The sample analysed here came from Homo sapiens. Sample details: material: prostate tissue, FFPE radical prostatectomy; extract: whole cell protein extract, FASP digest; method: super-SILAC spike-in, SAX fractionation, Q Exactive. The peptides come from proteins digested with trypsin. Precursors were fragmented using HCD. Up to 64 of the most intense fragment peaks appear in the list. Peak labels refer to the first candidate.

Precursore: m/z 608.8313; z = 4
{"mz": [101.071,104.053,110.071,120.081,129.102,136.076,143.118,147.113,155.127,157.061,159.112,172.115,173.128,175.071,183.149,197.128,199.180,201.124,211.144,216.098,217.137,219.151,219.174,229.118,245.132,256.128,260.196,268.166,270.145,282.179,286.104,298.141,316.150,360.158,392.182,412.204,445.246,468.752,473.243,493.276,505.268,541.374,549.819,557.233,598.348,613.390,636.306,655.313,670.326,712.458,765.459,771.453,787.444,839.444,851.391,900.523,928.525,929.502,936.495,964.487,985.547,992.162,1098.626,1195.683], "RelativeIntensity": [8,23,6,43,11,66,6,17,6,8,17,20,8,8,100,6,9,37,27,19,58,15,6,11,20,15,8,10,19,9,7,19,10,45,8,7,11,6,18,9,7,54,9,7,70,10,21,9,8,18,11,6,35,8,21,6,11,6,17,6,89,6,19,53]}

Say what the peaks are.
101.071 -> imm. Q, 104.053 -> imm. M, 110.071 -> imm. H, 129.102 -> y1-H2O, 136.076 -> imm. Y, 147.113 -> y1, 157.061 -> internal SS-H2O, 173.128 -> internal IS-CO, 175.071 -> internal SS, 183.149 -> internal PI-CO, 197.128 -> internal VP, 201.124 -> internal IS, 211.144 -> internal PI, 216.098 -> internal SQ, 217.137 -> a2, 229.118 -> internal LD, 245.132 -> b2, 260.196 -> y2, 268.166 -> internal PIG, 282.179 -> internal PAL, 360.158 -> b3, 392.182 -> internal DLY, 445.246 -> a4, 473.243 -> b4, 493.276 -> y9^2, 505.268 -> internal LDLY, 541.374 -> y5, 549.819 -> y10^2, 598.348 -> y11^2, 636.306 -> b5, 765.459 -> y7, 851.391 -> b7, 928.525 -> y8, 964.487 -> b8, 985.547 -> y9, 1098.626 -> y10, 1195.683 -> y11

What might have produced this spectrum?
{"MLDLYSQISSVPIGYSHPALLK": "high"}

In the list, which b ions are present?
b2, b3, b4, b5, b7 and b8.